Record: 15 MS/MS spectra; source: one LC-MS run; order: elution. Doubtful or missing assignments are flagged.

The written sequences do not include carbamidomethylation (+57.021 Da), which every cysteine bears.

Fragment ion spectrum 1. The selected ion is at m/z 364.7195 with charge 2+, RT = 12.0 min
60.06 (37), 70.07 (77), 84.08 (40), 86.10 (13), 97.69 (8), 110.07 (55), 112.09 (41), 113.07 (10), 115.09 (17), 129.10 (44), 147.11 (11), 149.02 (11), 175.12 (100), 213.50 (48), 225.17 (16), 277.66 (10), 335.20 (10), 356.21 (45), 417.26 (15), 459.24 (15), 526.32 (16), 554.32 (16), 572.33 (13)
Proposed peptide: no reliable match

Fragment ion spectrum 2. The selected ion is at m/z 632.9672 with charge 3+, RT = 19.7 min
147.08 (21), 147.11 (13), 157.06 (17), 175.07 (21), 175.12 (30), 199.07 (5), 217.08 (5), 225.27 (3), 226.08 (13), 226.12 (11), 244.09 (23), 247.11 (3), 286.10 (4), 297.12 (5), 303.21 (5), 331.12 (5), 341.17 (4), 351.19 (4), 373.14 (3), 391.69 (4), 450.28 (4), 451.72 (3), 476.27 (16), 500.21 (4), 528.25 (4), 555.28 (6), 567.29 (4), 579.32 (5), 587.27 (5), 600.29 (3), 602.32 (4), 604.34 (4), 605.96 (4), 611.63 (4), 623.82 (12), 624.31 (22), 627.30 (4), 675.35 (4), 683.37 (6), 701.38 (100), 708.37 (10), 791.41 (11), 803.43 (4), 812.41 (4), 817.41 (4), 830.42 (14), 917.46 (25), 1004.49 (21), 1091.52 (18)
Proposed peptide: no peptide assigned

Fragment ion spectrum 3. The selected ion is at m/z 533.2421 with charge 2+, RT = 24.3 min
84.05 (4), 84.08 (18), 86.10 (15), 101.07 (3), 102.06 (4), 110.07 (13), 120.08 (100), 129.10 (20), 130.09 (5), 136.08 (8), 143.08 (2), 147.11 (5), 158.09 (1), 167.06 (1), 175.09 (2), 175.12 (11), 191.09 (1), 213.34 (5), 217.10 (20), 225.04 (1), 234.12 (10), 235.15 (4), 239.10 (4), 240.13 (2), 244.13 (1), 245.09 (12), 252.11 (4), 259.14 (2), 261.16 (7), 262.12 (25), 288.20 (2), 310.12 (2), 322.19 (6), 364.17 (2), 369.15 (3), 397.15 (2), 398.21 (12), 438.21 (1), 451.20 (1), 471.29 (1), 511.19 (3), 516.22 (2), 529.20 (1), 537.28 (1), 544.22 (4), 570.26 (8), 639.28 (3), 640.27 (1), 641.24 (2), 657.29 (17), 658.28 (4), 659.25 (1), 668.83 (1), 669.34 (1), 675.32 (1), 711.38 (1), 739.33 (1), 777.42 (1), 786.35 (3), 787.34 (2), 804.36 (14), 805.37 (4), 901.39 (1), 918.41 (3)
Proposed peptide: FNFSGDHNK (confident)
Explained peaks:
- 147.11: y1
- 261.16: y2
- 398.21: y3
- 570.26: y5
- 657.29: y6
- 804.36: y7
- 918.41: y8
- 262.12: b2
- 129.10: y1-H2O
- 130.09: y1-NH3
- 244.13: y2-NH3
- 639.28: y6-H2O
- 640.27: y6-NH3
- 786.35: y7-H2O
- 787.34: y7-NH3
- 901.39: y8-NH3
- 451.20: y8-NH3²⁺
- 245.09: b2-NH3
- 234.12: a2
- 252.11: int(HN)
- 84.08: K-NH3 immonium
- 110.07: H immonium
- 120.08: F immonium

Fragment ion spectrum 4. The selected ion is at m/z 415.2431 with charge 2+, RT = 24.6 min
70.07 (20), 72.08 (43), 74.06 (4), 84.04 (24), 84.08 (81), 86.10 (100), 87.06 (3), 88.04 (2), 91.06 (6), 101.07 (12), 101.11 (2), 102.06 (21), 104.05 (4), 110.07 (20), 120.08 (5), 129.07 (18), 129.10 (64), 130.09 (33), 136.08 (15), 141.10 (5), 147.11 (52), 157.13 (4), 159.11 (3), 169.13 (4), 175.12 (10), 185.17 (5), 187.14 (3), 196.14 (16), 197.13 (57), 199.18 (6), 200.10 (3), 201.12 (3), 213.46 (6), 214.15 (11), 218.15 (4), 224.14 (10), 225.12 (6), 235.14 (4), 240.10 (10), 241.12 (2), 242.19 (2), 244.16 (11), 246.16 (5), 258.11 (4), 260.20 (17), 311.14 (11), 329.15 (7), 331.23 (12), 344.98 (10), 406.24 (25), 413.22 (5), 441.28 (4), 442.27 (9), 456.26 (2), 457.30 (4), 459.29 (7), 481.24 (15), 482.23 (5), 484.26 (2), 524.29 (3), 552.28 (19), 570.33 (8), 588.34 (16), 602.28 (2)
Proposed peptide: QIEQALK (probable)
Explained peaks:
- 147.11: y1
- 260.20: y2
- 331.23: y3
- 459.29: y4
- 588.34: y5
- 129.10: y1-H2O
- 130.09: y1-NH3
- 242.19: y2-H2O
- 441.28: y4-H2O
- 570.33: y5-H2O
- 224.14: b2-H2O
- 225.12: b2-NH3
- 481.24: b4-H2O
- 552.28: b5-H2O
- 101.07: a1
- 214.15: a2
- 406.24: precursor-H2O²⁺
- 311.14: int(EQA-H2O)
- 329.15: int(EQA)
- 84.04: E-H2O immonium
- 84.08: K-NH3 immonium
- 86.10: L/I immonium
- 101.11: K immonium
- 102.06: E immonium

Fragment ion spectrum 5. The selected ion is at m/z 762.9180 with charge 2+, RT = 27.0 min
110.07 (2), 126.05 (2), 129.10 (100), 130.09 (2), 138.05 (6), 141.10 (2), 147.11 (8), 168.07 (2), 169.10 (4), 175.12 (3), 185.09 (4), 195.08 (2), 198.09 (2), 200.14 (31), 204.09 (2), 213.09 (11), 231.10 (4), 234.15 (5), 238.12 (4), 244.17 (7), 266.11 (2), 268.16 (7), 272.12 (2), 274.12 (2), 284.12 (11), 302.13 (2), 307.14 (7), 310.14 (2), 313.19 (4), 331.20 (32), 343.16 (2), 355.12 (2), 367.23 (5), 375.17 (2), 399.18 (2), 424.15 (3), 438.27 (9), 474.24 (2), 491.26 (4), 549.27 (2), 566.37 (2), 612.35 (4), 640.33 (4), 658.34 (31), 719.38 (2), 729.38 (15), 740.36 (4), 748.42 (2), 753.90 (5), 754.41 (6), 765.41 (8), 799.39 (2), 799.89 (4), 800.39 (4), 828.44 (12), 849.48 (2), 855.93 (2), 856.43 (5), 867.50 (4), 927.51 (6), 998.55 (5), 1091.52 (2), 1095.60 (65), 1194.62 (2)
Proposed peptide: unassigned

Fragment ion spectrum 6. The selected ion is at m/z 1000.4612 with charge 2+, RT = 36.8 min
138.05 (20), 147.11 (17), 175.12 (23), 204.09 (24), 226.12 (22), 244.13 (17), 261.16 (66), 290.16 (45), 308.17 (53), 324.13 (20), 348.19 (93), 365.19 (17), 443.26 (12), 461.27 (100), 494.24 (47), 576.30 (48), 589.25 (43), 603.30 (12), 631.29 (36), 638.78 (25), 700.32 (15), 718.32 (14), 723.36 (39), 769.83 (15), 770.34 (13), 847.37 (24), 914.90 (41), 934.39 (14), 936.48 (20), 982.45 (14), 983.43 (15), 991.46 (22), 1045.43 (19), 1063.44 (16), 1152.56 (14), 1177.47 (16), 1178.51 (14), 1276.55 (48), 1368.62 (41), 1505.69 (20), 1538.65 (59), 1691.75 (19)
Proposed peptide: unknown

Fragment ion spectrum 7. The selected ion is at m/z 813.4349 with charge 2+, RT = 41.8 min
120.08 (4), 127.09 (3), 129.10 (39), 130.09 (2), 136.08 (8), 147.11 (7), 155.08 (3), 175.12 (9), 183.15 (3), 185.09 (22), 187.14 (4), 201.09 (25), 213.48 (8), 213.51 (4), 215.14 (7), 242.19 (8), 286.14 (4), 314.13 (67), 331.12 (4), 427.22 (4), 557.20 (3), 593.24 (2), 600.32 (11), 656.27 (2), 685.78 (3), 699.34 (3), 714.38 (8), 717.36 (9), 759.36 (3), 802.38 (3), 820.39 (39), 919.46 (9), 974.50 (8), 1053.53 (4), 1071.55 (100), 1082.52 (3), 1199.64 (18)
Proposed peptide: (ac)-AAEIKPTGVGTNGNVR (probable)
Explained peaks:
- 175.12: y1
- 717.36: y7
- 974.50: y10
- 1071.55: y11
- 1199.64: y12
- 600.32: y12²⁺
- 185.09: b2
- 314.13: b3
- 427.22: b4
- 286.14: a3
- 201.09: int(AE)
- 242.19: int(IK)

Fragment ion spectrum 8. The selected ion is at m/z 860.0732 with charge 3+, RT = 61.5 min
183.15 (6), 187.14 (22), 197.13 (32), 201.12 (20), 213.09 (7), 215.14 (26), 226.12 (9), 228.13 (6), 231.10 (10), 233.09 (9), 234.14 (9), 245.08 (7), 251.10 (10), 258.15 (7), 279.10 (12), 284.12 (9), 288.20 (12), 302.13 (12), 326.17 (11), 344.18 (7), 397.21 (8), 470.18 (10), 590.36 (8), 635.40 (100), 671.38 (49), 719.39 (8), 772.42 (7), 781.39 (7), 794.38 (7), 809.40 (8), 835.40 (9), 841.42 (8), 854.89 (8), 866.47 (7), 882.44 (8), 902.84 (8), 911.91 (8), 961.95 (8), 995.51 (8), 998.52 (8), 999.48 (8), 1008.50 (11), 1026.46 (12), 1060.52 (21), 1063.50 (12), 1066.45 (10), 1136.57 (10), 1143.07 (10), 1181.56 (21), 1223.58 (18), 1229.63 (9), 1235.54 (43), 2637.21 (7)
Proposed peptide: LTEALEVDFGDDHQEEDPHIIR (probable)
Explained peaks:
- 288.20: y2
- 635.40: y5
- 1008.50: y8
- 1136.57: y9
- 911.91: y15²⁺
- 215.14: b2
- 344.18: b3
- 197.13: b2-H2O
- 326.17: b3-H2O
- 397.21: b4-H2O
- 187.14: a2
- 284.12: int(TEA-H2O)
- 302.13: int(TEA)

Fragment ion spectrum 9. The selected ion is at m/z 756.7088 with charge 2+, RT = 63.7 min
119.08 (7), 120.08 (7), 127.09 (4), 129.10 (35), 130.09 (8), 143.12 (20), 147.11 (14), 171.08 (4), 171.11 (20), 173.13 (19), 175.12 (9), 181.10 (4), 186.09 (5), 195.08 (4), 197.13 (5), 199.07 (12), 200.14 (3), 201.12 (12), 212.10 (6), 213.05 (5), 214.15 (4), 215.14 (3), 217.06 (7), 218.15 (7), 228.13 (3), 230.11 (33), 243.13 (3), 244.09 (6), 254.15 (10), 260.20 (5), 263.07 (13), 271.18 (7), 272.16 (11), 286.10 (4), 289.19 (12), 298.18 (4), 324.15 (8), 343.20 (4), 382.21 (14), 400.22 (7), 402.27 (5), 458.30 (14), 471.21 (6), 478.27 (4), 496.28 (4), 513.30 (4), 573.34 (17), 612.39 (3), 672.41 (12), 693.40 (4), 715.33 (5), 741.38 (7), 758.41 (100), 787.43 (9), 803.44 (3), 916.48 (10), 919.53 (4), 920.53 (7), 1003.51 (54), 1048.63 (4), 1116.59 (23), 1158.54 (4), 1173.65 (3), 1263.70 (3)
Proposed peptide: unassigned

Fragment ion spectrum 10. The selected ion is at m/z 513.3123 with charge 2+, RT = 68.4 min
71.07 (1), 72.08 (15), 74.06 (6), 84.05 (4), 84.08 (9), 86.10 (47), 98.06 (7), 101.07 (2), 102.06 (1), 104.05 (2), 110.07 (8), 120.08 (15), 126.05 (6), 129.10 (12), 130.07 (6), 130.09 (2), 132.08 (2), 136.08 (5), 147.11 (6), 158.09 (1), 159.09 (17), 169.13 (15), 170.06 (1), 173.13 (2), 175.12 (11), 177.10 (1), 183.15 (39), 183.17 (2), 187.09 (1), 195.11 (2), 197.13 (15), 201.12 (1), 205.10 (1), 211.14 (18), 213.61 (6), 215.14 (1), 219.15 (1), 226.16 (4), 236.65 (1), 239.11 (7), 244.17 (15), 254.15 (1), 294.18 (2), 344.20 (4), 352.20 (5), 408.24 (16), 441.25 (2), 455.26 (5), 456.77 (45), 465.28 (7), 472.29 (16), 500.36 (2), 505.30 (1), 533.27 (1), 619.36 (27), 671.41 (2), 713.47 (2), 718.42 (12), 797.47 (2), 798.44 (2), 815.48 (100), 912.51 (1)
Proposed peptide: LPPVFPLSR (probable)
Explained peaks:
- 175.12: y1
- 472.29: y4
- 236.65: y4²⁺
- 619.36: y5
- 718.42: y6
- 815.48: y7
- 408.24: y7²⁺
- 456.77: y8²⁺
- 211.14: b2
- 158.09: y1-NH3
- 455.26: y4-NH3
- 797.47: y7-H2O
- 798.44: y7-NH3
- 183.15: a2
- 169.13: int(PV-CO)
- 173.13: int(LS-CO)
- 195.11: int(PP)
- 197.13: int(PV)
- 201.12: int(LS)
- 294.18: int(PPV)
- 344.20: int(PVF)
- 441.25: int(PPVF)
- 72.08: V immonium
- 86.10: L/I immonium
- 120.08: F immonium

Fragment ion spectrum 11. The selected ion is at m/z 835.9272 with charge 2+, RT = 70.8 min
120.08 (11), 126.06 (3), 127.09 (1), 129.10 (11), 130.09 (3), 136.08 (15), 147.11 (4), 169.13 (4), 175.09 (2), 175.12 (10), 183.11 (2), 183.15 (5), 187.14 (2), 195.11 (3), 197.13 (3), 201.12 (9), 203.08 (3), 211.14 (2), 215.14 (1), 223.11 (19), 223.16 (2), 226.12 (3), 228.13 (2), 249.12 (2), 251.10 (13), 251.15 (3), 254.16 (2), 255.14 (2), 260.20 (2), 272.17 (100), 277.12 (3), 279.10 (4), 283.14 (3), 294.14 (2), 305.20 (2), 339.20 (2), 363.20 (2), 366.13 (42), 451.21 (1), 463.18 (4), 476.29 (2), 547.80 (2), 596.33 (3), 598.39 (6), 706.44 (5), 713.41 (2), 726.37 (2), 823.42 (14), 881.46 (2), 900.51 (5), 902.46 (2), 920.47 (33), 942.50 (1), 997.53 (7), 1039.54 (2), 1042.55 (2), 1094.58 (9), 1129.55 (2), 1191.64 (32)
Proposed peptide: unknown

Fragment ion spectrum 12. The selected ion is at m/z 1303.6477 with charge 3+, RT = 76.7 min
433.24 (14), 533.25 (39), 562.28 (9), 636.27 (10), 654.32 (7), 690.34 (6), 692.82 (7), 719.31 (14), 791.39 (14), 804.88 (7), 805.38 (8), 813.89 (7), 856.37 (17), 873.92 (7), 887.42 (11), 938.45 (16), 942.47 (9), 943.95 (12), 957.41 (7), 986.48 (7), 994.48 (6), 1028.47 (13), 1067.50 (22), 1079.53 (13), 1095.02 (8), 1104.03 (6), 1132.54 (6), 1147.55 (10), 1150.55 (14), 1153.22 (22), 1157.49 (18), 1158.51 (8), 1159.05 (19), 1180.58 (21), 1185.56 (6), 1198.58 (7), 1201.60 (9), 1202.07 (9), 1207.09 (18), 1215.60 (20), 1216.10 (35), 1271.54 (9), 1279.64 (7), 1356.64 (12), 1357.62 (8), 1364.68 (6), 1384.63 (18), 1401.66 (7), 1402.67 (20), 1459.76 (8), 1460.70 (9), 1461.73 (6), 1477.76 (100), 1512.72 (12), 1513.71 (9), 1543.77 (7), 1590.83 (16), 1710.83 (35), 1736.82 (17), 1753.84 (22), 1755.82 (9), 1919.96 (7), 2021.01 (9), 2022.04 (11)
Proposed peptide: none found

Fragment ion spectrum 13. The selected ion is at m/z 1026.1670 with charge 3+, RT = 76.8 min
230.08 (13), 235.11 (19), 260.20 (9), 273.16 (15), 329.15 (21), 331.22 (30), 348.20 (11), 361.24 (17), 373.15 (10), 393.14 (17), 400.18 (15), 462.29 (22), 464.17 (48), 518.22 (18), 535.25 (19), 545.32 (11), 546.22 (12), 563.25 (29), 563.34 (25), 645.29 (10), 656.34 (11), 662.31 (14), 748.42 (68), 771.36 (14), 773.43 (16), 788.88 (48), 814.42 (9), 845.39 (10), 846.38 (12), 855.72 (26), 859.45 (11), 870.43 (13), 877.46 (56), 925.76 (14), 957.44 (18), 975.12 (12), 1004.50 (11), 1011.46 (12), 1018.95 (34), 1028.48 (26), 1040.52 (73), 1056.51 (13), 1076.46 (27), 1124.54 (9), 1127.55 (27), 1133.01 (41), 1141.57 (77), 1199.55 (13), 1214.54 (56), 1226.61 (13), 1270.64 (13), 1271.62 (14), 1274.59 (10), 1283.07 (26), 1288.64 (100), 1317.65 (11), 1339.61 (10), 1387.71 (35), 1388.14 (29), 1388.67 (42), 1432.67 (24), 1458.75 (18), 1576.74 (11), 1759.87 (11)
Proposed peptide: none found

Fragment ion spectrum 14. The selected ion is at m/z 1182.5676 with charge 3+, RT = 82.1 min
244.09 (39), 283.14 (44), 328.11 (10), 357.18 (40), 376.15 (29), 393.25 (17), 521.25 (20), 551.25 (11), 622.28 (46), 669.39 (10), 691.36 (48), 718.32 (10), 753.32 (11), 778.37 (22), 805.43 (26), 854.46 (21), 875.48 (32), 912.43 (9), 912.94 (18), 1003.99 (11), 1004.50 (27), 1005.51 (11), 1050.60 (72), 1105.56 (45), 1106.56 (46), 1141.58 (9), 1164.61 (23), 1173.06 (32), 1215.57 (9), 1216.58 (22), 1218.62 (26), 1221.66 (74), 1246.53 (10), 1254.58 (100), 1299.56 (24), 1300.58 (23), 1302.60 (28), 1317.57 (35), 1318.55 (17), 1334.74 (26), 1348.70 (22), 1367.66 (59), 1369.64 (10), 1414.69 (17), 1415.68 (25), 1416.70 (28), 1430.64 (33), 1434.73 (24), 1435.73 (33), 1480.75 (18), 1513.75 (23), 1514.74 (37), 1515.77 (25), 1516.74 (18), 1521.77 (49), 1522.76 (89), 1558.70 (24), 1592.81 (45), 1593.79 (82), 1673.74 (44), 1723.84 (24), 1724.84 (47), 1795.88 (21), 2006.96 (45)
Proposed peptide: LADEFEDHSTTALQDPDYYLGNPVNAYLFVK (probable)
Explained peaks:
- 393.25: y3
- 669.39: y5
- 854.46: y7
- 1050.60: y9
- 1221.66: y11
- 1334.74: y12
- 1246.53: b11
- 1317.57: b12
- 1430.64: b13
- 1558.70: b14
- 1673.74: b15
- 1106.56: y19-NH3²⁺
- 1141.58: y20-H2O²⁺
- 1299.56: b12-H2O
- 328.11: int(DPD)
- 357.18: int(LQD)
- 376.15: int(PDY)

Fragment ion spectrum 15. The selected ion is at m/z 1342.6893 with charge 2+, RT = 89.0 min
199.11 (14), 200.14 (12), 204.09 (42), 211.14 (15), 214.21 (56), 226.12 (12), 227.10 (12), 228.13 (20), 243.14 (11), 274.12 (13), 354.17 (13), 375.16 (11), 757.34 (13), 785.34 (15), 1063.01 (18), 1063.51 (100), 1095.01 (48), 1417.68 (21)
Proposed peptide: unknown

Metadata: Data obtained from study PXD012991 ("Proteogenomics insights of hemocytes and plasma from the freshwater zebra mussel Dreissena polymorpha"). Sample: Dreissena polymorpha. The enzyme used for digestion was trypsin. For these measurements the instrument was Q Exactive.